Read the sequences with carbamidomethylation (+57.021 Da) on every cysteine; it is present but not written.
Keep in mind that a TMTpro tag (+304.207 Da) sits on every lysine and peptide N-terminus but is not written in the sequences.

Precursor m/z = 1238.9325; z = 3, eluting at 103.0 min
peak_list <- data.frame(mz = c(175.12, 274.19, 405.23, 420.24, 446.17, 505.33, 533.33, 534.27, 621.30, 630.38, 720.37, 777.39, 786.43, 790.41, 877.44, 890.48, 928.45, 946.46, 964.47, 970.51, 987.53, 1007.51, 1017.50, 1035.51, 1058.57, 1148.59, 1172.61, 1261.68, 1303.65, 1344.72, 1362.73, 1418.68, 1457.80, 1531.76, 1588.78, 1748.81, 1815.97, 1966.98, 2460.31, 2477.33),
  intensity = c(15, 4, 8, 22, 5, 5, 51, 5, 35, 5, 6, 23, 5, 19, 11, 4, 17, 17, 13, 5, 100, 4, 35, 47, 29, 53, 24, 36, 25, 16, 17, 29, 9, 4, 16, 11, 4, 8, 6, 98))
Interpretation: DIPCSSALLTIDDNFCGLDMNAPLGVSEMVR
Chance of being right: 0.99
Formula: C151[13C]7H257N39[15N]2O53S4 | Precursor mass error: +0.6 ppm | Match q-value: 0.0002 | From protein: Plexin-A4 (Plxna4, D3ZES7) | Position in protein: 389-419 | Measured neutral mass: 3713.776 Da
Marked peaks: 175.12 y1 | 274.19 y2 | 405.23 y3 | 534.27 y4 | 621.30 y5 | 720.37 y6 | 777.39 y7 | 890.48 y8 | 987.53 y9 | 1058.57 y10 | 1172.61 y11 | 1303.65 y12 | 1418.68 y13 | 1531.76 y14 | 1588.78 y15 | 1748.81 y16 | 420.24 b1 | 533.33 b2 | 630.38 b3 | 790.41 b4 | 877.44 b5 | 964.47 b6 | 1035.51 b7 | 1148.59 b8 | 1261.68 b9 | 1362.73 b10 | 1966.98 b15 | 970.51 y9-NH3 | 946.46 b6-H2O | 1017.50 b7-H2O | 1344.72 b10-H2O | 1457.80 b11-H2O | 505.33 a2 | 1007.51 a7 | 446.17 int. CGLD

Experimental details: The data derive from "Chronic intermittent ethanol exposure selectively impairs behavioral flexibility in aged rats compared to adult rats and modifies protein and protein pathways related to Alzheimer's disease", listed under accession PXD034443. organism=Rattus norvegicus. Digested with trypsin. What were the spectra measured on? Q Exactive HF.